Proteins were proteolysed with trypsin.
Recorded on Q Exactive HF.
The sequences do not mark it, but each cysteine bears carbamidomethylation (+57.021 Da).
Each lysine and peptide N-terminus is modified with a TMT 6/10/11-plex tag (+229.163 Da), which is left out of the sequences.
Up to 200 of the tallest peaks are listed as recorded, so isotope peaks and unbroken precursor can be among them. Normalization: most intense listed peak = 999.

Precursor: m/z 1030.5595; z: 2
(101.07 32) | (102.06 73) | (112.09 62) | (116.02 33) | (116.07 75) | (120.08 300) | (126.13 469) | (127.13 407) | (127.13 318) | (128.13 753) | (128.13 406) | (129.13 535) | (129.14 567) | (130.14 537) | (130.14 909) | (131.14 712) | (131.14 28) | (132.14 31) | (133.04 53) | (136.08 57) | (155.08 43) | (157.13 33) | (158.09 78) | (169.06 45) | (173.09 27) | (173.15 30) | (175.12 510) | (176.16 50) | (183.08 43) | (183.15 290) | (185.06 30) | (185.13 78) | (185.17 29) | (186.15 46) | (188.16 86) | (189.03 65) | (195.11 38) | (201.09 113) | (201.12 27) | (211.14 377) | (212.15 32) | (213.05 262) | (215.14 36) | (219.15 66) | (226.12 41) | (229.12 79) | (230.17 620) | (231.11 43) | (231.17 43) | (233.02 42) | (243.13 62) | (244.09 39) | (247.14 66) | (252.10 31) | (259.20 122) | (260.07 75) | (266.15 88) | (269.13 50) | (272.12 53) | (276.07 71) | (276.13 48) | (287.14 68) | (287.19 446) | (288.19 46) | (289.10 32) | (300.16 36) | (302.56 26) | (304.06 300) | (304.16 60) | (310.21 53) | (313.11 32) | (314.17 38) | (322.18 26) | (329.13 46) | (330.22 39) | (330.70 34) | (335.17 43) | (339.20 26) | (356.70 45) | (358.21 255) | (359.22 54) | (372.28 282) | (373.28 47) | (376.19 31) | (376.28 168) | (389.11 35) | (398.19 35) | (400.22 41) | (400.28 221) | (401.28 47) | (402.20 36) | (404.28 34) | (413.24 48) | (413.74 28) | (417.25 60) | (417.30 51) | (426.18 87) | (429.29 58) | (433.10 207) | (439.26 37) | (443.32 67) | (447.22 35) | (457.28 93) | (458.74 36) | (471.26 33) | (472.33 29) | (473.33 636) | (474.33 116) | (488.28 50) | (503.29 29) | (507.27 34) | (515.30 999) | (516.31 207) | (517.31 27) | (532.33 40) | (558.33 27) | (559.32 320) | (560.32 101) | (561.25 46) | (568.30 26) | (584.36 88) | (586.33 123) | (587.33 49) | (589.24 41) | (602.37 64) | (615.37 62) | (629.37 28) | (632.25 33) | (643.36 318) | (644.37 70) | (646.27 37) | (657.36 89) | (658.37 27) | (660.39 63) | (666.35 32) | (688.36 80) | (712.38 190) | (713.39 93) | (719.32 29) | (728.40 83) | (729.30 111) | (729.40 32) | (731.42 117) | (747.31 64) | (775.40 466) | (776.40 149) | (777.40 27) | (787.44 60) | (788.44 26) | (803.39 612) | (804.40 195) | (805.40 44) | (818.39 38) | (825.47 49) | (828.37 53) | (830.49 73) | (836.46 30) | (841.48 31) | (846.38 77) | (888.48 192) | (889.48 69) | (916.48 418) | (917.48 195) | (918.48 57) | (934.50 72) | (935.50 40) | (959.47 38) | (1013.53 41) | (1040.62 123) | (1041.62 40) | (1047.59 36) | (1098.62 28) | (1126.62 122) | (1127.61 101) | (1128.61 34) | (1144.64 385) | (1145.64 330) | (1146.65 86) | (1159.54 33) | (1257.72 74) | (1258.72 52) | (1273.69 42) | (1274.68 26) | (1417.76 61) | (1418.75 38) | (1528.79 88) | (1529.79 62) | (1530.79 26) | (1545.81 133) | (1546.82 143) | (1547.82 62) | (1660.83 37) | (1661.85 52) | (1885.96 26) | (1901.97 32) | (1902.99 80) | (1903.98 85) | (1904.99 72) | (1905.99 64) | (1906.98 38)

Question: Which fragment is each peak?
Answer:
* 101.07 = immonium Q
* 102.06 = immonium E
* 112.09 = immonium R-NH3
* 120.08 = immonium F
* 126.13 = tag reporter
* 127.13 = tag reporter
* 127.13 = tag reporter
* 128.13 = tag reporter
* 128.13 = tag reporter
* 129.13 = tag reporter
* 129.14 = tag reporter
* 130.14 = tag reporter
* 130.14 = tag reporter
* 131.14 = tag reporter
* 131.14 = tag reporter
* 132.14 = tag reporter M+1
* 133.04 = immonium C(cam)
* 157.13 = int. AL-CO
* 158.09 = y1-NH3
* 173.09 = int. EA-CO
* 175.12 = y1
* 183.08 = int. EA-H2O
* 183.15 = int. IP-CO
* 185.13 = int. AL
* 201.09 = int. EA
* 201.12 = int. ID-CO
* 211.14 = int. IP
* 212.15 = int. IP M+1
* 215.14 = int. LE-CO
* 219.15 = int. FV-CO
* 229.12 = int. ID
* 230.17 = intact tag
* 231.17 = intact tag M+1
* 243.13 = int. LE
* 244.09 = int. DQ
* 247.14 = int. FV
* 259.20 = a1
* 272.12 = int. EAA
* 287.14 = y2-NH3
* 287.19 = b1
* 288.19 = b1 M+1
* 289.10 = int. QC
* 300.16 = int. VEA
* 304.16 = y2
* 314.17 = int. ALE
* 358.21 = int. PLF
* 359.22 = int. PLF M+1
* 372.28 = a2
* 373.28 = a2 M+1
* 376.19 = int. FVE
* 400.22 = y3-NH3
* 400.28 = b2
* 401.28 = b2 M+1
* 417.25 = y3
* 447.22 = int. FVEA
* 457.28 = int. PLFV
* 471.26 = y4-NH3
* 488.28 = y4
* 515.30 = b3
* 516.31 = b3 M+1
* 517.31 = b3 M+2
* 559.32 = y5
* 560.32 = y5 M+1
* 586.33 = int. PLFVE
* 587.33 = int. PLFVE M+1
* 615.37 = a4
* 629.37 = y11++
* 643.36 = b4
* 644.37 = b4 M+1
* 657.36 = int. PLFVEA
* 658.37 = int. PLFVEA M+1
* 688.36 = y6
* 775.40 = a5
* 776.40 = a5 M+1
* 777.40 = a5 M+2
* 787.44 = y7
* 788.44 = y7 M+1
* 803.39 = b5
* 804.40 = b5 M+1
* 805.40 = b5 M+2
* 888.48 = a6
* 889.48 = a6 M+1
* 916.48 = b6
* 917.48 = b6 M+1
* 918.48 = b6 M+2
* 934.50 = y8
* 935.50 = y8 M+1
* 1013.53 = b7
* 1047.59 = y9
* 1098.62 = a8
* 1126.62 = b8
* 1127.61 = b8 M+1
* 1128.61 = b8 M+2
* 1144.64 = y10
* 1145.64 = y10 M+1
* 1146.65 = y10 M+2
* 1257.72 = y11
* 1258.72 = y11 M+1
* 1273.69 = b9
* 1274.68 = b9 M+1
* 1417.76 = y12
* 1418.75 = y12 M+1
* 1528.79 = y13-NH3
* 1529.79 = y13-NH3 M+1
* 1530.79 = y13-NH3 M+2
* 1545.81 = y13
* 1546.82 = y13 M+1
* 1547.82 = y13 M+2
* 1660.83 = y14

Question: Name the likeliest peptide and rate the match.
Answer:
* GIDQCIPLFVEAALER, probability 99%

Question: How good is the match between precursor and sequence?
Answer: Computed m/z 1030.5560, giving +3.4 ppm error.